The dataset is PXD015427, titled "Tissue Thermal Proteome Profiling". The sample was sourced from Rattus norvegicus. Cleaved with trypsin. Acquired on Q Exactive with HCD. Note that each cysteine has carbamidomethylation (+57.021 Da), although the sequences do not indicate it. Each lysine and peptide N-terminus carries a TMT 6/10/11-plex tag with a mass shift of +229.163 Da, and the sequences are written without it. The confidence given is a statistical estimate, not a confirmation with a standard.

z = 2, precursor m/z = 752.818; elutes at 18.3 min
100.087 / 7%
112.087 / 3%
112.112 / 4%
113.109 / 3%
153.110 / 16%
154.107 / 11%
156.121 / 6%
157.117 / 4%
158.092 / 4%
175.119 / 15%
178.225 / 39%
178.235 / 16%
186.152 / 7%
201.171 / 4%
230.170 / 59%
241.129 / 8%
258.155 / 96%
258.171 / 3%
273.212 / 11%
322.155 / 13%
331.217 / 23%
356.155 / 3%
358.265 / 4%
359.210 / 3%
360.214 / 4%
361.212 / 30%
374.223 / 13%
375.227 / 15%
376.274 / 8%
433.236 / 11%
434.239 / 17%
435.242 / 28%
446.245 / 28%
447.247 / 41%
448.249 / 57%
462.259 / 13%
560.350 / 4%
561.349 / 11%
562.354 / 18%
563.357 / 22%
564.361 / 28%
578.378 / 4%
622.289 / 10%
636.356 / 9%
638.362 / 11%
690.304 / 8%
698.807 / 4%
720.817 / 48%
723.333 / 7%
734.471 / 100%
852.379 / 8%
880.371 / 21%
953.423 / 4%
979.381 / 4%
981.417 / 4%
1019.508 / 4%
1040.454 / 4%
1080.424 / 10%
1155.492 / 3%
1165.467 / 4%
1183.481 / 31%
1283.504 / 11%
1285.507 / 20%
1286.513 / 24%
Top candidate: MTCEETSDM(+15.99)R, probable
Modified residues: oxidation on M9 | Calculated monoisotopic mass: 1503.6207 Da | Explained intensity: 37% | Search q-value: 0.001 | Protein match: Hyaluronidase PH-20 (Spam1, Q62803) | Organism: Rattus norvegicus
Peak labels:
100.087 / 7% = ?
112.087 / 3% = imm. R-NH3
112.112 / 4% = ?
113.109 / 3% = ?
153.110 / 16% = ?
154.107 / 11% = ?
156.121 / 6% = ?
157.117 / 4% = ?
158.092 / 4% = y1-NH3+
175.119 / 15% = y1+
178.225 / 39% = ?
178.235 / 16% = ?
186.152 / 7% = ?
201.171 / 4% = ?
230.170 / 59% = tag ion
241.129 / 8% = ?
258.155 / 96% = y2-CH4SO+
258.171 / 3% = ?
273.212 / 11% = ?
322.155 / 13% = y2+
331.217 / 23% = ?
356.155 / 3% = ?
358.265 / 4% = ?
359.210 / 3% = ?
360.214 / 4% = ?
361.212 / 30% = b1+
374.223 / 13% = ?
375.227 / 15% = ?
376.274 / 8% = ?
433.236 / 11% = ?
434.239 / 17% = ?
435.242 / 28% = ?
446.245 / 28% = ?
447.247 / 41% = ?
448.249 / 57% = ?
462.259 / 13% = b2+
560.350 / 4% = ?
561.349 / 11% = ?
562.354 / 18% = ?
563.357 / 22% = ?
564.361 / 28% = ?
578.378 / 4% = ?
622.289 / 10% = b3+
636.356 / 9% = ?
638.362 / 11% = ?
690.304 / 8% = y6-CH4SO+
698.807 / 4% = ?
720.817 / 48% = precursor-CH4SO++
723.333 / 7% = ?
734.471 / 100% = ?
852.379 / 8% = a5+
880.371 / 21% = b5+
953.423 / 4% = a6+
979.381 / 4% = y8-CH4SO+
981.417 / 4% = b6+
1019.508 / 4% = ?
1040.454 / 4% = ?
1080.424 / 10% = y9-CH4SO+
1155.492 / 3% = a8+
1165.467 / 4% = b8-H2O+
1183.481 / 31% = b8+
1283.504 / 11% = ?
1285.507 / 20% = ?
1286.513 / 24% = ?